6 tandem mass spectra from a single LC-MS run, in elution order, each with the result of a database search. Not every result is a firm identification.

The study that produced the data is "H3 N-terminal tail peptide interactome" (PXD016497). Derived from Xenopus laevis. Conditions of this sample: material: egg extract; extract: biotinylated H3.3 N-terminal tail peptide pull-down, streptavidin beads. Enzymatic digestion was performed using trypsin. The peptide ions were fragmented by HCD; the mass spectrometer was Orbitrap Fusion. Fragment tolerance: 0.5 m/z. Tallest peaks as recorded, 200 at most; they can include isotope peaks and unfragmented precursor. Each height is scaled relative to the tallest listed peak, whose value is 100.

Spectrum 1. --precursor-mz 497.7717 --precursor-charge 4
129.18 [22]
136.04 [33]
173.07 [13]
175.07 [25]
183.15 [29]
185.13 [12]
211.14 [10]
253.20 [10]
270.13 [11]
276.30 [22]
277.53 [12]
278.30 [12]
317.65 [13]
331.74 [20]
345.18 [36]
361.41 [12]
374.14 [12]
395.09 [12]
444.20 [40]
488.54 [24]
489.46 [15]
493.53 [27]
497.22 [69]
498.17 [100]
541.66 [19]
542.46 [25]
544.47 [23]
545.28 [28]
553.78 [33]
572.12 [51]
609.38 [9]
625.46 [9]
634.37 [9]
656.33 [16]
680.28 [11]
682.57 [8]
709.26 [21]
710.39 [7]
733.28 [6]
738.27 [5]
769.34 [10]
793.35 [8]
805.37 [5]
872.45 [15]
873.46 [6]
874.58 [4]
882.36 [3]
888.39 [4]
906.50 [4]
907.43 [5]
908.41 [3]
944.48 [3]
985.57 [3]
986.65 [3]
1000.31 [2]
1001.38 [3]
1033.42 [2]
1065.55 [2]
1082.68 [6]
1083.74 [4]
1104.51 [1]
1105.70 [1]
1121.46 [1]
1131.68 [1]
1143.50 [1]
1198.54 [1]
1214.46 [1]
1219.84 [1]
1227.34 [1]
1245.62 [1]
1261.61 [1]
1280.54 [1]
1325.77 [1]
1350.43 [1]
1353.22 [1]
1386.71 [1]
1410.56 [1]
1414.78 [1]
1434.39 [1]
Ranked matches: {"LREEQLLPIYHQVAVR with an aluminium ion in place of three protons (+23.958 Da) (unlocalised)": "90%"}
Source protein: acetyl-CoA carboxylase (LOC108715603, A0A1L8HZX3)
Residues: 2249-2264
Fragment ions:
y1 +R 175.07
y3 +AV 345.18
y3^2 173.07
y4 +V 444.20
y6 +HQ 709.26
y7 +Y 872.45
y8 +I 985.57
y9 +P 1082.68
y9^2 541.66
b2 +LR 270.13
b5 +E(al)EQ 680.28
b6 +L 793.35
b7 +L 906.50
b15^2 907.43
y9-NH3 1065.55
b2-NH3 253.20
b7-H2O 888.39
a3 395.09
y5 or b14^3 572.12
imm. Y 136.04
y6 M+1 710.39
y7 M+1 873.46
y9 M+1 1083.74

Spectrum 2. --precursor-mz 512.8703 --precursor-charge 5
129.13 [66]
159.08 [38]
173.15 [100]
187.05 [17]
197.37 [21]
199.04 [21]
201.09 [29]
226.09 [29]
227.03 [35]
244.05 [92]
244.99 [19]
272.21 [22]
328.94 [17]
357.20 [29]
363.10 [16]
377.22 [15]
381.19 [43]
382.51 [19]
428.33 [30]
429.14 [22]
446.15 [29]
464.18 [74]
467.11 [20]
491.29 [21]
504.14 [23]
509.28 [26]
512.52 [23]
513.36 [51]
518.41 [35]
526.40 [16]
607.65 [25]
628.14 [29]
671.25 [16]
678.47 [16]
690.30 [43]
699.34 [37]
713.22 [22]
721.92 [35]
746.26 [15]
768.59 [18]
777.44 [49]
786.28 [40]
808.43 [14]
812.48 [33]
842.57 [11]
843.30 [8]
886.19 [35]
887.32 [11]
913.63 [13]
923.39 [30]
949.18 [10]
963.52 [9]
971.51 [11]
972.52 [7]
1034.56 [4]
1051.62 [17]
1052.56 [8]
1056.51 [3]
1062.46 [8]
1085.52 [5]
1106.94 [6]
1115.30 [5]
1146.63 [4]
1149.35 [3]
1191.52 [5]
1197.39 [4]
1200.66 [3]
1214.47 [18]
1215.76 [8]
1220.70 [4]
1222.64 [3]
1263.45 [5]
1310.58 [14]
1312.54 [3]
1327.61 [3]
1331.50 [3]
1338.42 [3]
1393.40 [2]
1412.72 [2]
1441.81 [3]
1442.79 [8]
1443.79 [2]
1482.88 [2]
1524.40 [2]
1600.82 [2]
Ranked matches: {"KFSTPEVSLQDIYKDWIQHPK as its M+1 isotope": "98%"}
Explained intensity: 45%
Bond coverage: 13 of 20
Fragment ions:
y2 +PK 244.05
y3 +H 381.19
y4 +Q 509.28
y6 +WI 808.43
y7 +D 923.39
y8 +K 1051.62
y8^2 526.40
y11 +DIY 1442.79
y11^2 721.92
y12^2 +Q 786.28
y13^2 +L 842.57
y14^2 +S 886.19
y17^3 +PEV 699.34
b3 +KFS 363.10
b4 +T 464.18
b6 +PE 690.30
y1-H2O 129.13
y2-H2O 226.09
y4-H2O 491.29
y8-NH3 1034.56
b4-H2O 446.15
b9-H2O 971.51
y9 or b11-H2O 1214.47
imm. W 159.08
y8 M+1 1052.56
y11 M+1 1443.79

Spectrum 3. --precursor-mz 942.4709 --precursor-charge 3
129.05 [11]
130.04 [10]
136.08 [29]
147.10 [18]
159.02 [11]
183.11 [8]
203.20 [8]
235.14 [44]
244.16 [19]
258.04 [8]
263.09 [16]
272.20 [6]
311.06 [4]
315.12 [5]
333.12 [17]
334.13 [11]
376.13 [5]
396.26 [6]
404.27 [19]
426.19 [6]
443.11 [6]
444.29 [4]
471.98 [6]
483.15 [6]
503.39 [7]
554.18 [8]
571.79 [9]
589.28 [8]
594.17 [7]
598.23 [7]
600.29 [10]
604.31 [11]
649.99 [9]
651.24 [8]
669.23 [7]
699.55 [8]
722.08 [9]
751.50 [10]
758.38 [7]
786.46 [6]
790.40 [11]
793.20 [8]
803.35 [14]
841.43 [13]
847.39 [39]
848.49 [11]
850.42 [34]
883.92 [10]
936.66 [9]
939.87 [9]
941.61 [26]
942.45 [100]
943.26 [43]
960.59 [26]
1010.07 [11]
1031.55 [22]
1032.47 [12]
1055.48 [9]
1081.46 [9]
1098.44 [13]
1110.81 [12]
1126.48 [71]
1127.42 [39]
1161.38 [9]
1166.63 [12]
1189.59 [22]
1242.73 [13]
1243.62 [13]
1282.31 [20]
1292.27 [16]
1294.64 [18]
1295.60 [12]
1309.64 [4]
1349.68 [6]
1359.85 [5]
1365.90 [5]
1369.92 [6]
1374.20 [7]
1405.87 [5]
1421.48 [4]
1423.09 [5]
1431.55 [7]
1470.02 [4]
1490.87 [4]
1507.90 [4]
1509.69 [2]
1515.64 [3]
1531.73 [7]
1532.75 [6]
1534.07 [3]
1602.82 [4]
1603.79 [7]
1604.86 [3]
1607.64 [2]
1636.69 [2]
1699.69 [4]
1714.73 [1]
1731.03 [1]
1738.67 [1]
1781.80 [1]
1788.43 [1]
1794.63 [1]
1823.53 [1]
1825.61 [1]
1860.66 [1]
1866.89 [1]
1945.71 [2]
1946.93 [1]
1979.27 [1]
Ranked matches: {"YVLTGRYDSAPAT(-h2o)DGSGTALGWTVAWK": "60%", "YVLTGRYDSAPATD(-h2o)GSGTALGWTVAWK": "20%", "YVLTGRYDSAPATDGS(-h2o)GTALGWTVAWK": "5%"}
These differ only in where the modification sits.
Source protein: Streptavidin (P22629)
Residues: 78-104
Fragment ions (best match):
y1 +K 147.10
y2 +W 333.12
y3 +A 404.27
y4 +V 503.39
y5 +T 604.31
y6 +W 790.40
y7 +G 847.39
y8 +L 960.59
y9 +A 1031.55
y11 +GT 1189.59
y15 1531.73
y16 +A 1602.82
y17 +P 1699.69
y17^2 850.42
y25^2 1282.31
b2 +YV 263.09
b3 +L 376.13
b9 1055.48
b10 +A 1126.48
b12 +PA 1294.64
b16 1636.69
y1-H2O 129.05
y2-H2O 315.12
y17-H2O^2 841.43
a2 235.14
prec-H2O^3 936.66
imm. Y 136.08
imm. W 159.02
y7 M+1 848.49
y9 M+1 1032.47
b10 M+1 1127.42
b12 M+1 1295.60
y15 M+1 1532.75

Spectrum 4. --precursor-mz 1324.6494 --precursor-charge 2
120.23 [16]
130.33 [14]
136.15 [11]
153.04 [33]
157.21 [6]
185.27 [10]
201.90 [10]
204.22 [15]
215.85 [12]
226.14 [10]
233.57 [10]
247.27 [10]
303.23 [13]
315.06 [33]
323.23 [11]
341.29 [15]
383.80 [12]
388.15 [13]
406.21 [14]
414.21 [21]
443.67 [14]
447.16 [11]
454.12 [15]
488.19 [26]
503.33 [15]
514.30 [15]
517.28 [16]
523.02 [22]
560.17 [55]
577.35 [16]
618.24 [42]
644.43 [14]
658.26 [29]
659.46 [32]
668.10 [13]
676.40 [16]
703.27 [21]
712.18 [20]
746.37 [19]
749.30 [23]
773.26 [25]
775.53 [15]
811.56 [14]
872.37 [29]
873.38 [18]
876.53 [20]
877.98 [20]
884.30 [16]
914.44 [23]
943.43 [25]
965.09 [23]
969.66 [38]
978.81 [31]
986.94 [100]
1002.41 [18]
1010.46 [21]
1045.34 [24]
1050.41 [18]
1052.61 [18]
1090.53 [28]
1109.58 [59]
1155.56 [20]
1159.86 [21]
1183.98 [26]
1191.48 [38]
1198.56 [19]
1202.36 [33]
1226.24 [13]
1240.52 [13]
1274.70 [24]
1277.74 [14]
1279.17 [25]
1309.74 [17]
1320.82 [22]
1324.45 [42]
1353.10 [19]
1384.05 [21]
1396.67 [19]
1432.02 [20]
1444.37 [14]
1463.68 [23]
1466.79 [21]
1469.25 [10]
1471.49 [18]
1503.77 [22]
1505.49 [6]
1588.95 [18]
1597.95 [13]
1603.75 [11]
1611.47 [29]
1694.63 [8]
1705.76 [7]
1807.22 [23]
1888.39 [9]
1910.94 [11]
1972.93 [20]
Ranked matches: {"SNLDFVPENIEFTPAVQKPDDSGK as its M+1 isotope": "98%"}
Explained intensity: 25%
Bond coverage: 11 of 23
Fragment ions:
y2 +GK 204.22
y4 +DS 406.21
y6 +PD 618.24
y7 +K 746.37
y18^2 986.94
y20^2 +FV 1109.58
b2 +SN 201.90
b3 +L 315.06
b5 +DF 577.35
b6 +V 676.40
b7 +P 773.26
b14 1603.75
y4-H2O 388.15
b5-NH3 560.17
b6-H2O 658.26
b8-H2O 884.30
b11-H2O 1240.52
imm. F 120.23

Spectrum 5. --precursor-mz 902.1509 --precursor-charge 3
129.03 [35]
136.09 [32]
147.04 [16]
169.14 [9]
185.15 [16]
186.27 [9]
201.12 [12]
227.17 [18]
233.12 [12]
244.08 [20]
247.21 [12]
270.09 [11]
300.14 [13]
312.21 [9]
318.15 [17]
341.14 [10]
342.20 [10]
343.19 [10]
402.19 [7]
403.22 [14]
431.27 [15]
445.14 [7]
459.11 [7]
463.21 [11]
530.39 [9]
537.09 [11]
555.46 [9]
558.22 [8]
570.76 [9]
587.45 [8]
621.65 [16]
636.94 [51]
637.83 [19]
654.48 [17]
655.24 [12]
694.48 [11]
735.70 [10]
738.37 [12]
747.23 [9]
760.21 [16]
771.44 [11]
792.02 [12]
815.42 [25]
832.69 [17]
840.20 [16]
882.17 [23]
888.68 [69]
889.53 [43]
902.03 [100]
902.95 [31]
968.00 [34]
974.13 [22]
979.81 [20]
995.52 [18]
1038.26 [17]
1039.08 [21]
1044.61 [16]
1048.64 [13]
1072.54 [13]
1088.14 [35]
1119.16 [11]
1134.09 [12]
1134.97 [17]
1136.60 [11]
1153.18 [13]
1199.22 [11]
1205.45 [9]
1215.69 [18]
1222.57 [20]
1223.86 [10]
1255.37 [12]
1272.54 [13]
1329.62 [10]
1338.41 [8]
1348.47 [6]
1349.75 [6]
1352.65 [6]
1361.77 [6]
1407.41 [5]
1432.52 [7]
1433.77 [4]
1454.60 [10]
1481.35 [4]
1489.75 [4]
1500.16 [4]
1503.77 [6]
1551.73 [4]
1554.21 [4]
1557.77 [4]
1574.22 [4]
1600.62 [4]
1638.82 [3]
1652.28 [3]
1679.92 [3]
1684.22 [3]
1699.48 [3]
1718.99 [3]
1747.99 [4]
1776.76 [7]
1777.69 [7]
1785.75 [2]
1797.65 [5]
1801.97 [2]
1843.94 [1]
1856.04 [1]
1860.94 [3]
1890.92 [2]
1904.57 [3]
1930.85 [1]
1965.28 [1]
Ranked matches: {"LFGLVVKDIEAMDPSILRGEQSTGK as its M+1 isotope": "99%"}
Explained intensity: 21%
Bond coverage: 12 of 24
Fragment ions:
y1 +K 147.04
y12 1272.54
y12^2 636.94
y13^2 +D 694.48
y14^2 +M 760.21
y16 +EA 1718.99
y18^2 +DI 974.13
y19^2 +K 1038.26
y23^2 1222.57
y23^3 815.42
b3 +LFG 318.15
b4 +L 431.27
b5 +V 530.39
b10^2 558.22
y1-H2O 129.03
b3-H2O 300.14
a2 233.12

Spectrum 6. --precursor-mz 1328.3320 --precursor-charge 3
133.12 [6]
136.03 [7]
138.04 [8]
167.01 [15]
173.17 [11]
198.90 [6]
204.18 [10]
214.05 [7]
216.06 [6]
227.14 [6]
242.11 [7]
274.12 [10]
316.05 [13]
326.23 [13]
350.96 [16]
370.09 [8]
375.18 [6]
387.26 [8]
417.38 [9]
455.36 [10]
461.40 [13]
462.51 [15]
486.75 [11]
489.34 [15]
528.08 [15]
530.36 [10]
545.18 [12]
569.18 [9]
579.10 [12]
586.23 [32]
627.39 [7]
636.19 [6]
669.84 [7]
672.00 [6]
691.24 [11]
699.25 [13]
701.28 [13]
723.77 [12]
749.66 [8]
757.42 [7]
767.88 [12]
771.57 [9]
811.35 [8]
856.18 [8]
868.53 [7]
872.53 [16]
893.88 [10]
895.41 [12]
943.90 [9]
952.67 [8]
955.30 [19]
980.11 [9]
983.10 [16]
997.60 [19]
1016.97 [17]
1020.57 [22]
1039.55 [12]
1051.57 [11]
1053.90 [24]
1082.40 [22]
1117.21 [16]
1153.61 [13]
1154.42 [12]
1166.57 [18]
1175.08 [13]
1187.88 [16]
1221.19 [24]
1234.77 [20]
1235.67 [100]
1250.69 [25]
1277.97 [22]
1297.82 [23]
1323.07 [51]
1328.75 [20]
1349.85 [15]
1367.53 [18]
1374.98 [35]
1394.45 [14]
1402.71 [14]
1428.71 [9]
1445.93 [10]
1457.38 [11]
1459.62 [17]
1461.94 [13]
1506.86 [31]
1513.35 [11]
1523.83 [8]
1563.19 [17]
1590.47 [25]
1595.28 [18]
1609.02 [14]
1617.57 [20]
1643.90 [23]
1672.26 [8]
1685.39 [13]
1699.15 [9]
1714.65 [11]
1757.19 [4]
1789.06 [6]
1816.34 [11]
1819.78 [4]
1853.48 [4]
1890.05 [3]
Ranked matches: {"FLPEVYPDGFKGHTLSCEEQNELIGSAASIYVALQR as its M+1 isotope": "45%"}
Fragment ions:
y9 1020.57
y12 +GSA 1235.67
y14 +LI 1461.94
b16 1789.06
b25^2 1402.71
a13 1459.62
y5 or b5 586.23
y30^2 or b30^2 1617.57
y31^2 or b31^2 1699.15
imm. Y 136.03